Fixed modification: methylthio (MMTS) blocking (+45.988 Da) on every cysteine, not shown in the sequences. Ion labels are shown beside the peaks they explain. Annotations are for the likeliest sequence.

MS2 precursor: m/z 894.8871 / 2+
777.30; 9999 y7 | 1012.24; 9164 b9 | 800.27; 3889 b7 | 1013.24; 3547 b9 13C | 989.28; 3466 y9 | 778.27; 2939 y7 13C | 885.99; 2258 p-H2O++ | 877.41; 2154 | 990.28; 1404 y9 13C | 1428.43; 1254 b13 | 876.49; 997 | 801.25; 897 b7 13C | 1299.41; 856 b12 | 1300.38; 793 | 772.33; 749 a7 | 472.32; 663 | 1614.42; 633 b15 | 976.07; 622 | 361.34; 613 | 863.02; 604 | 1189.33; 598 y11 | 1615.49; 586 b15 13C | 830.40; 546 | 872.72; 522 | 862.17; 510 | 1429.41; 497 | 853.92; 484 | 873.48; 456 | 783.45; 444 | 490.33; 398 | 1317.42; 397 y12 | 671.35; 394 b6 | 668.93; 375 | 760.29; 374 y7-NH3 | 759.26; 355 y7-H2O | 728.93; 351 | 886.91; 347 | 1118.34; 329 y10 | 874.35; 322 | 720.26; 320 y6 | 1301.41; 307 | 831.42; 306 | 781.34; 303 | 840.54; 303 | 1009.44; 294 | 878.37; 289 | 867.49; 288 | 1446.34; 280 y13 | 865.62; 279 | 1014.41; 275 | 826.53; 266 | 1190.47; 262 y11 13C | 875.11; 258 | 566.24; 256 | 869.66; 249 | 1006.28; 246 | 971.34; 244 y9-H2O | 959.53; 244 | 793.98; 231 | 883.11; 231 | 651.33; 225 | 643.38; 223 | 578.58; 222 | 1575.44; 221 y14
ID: GREEQAEPDGTEEGER
How sure: 99%
Modified residues: none
Monoisotopic mass: 1787.7558 Da
Share of listed intensity explained: 73%
Neutral mass: 1787.760 Da

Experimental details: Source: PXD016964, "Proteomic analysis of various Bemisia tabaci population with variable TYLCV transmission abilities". Sampled organism(s): Bemisia tabaci. Conditions of this sample: material: whole adult insects; medium: cotton seedlings. Digestion protease: trypsin. The instrument used was LTQ Orbitrap Velos. Fragment tolerance: 0.5 m/z.